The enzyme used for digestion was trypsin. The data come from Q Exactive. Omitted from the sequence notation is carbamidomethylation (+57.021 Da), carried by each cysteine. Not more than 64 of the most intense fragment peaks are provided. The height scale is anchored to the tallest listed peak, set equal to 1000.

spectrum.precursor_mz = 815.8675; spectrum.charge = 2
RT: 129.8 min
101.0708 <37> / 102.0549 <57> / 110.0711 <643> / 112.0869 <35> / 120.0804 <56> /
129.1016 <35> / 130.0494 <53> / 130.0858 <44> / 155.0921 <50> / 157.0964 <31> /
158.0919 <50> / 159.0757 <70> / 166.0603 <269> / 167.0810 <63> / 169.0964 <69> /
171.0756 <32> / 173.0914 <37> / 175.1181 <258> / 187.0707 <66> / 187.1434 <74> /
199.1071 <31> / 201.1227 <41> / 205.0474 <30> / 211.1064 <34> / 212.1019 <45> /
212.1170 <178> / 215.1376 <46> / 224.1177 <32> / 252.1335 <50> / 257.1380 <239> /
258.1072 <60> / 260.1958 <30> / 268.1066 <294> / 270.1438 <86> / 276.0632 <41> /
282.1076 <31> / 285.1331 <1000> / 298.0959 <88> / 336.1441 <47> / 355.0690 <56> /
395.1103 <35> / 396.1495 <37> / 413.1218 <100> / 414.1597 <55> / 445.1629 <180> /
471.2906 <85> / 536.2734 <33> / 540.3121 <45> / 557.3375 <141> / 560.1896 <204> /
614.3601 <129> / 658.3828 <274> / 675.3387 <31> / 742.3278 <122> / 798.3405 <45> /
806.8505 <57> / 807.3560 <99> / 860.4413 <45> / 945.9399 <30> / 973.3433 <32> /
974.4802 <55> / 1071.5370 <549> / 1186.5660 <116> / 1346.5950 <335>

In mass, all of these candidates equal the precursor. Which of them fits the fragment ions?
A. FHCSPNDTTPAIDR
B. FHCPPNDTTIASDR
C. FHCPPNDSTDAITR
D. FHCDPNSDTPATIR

FHCDPNSDTPATIR, option D.

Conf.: very strong, 99%
Assigned peaks:
110.07: imm(H)
112.09: imm(R-NH3)
120.08: imm(F)
158.09: y1-NH3
169.10: int(PA)
173.09: int(AT)
175.12: y1
187.14: int(TI-CO)
199.11: int(TP)
212.10: int(PN)
215.14: int(TI)
252.13: int(TPA-H2O)
257.14: a2
270.14: int(TPA)
276.06: int(CD)
285.13: b2
298.10: int(HC)
413.12: int(HCD)
414.16: int(DPNS)
445.16: b3
536.27: y10 2+
540.31: y5-NH3
557.34: y5
560.19: b4
658.38: y6
742.33: y13 2+
806.85: precursor-H2O 2+
807.36: precursor-NH3 2+
860.44: y8
973.34: b8
974.48: y9
1071.54: y10
1186.57: y11
1346.60: y12